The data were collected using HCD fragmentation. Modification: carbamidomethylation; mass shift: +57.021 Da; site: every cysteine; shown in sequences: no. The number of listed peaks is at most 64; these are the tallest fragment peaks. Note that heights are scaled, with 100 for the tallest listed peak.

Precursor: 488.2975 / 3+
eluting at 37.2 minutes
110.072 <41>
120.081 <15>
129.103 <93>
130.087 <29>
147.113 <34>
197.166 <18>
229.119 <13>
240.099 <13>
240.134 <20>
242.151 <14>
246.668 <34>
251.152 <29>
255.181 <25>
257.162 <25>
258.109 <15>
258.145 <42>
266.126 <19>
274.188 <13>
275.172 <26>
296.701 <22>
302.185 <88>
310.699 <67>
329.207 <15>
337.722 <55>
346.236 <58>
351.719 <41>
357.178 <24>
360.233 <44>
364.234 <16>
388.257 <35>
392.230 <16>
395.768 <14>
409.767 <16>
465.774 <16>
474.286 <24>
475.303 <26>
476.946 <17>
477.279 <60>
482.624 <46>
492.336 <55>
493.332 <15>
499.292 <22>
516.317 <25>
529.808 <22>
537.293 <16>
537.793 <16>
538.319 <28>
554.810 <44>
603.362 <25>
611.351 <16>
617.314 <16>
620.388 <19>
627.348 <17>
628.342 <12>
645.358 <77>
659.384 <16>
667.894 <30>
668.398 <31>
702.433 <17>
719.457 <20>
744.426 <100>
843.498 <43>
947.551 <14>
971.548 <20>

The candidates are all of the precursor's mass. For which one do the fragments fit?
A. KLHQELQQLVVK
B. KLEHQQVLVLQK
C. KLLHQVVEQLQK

KLLHQVVEQLQK, choice C.

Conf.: firm
Identified fragments: {"H immonium": 110.072, "y1-H2O": 129.103, "y1-NH3": 130.087, "y1": 147.113, "internal VE": 229.119, "internal EQ-H2O": 240.099, "internal QL": 242.151, "b4(2+)": 246.668, "internal LH": 251.152, "y2-H2O": 257.162, "internal EQ": 258.109, "y2-NH3": 258.145, "internal HQ": 266.126, "y2": 275.172, "b5-NH3(2+)": 302.185, "b5(2+)": 310.699, "b6-NH3(2+)": 351.719, "internal VEQ": 357.178, "b6(2+)": 360.233, "internal LLH": 364.234, "y3": 388.257, "b7(2+)": 409.767, "b8-NH3(2+)": 465.774, "b8(2+)": 474.286, "b4-NH3": 475.303, "y8-H2O(2+)": 477.279, "p-NH3(3+)": 482.624, "b4": 492.336, "y4-NH3": 499.292, "y4": 516.317, "b9-NH3(2+)": 529.808, "b9(2+)": 538.319, "y9(2+)": 554.810, "b5-NH3": 603.362, "y10(2+)": 611.351, "b5": 620.388, "y5-H2O": 627.348, "y5": 645.358, "y11-NH3(2+)": 659.384, "y11(2+)": 667.894, "y11(2+) isotope": 668.398, "b6-NH3": 702.433, "b6": 719.457, "y6": 744.426, "y7": 843.498, "y8": 971.548}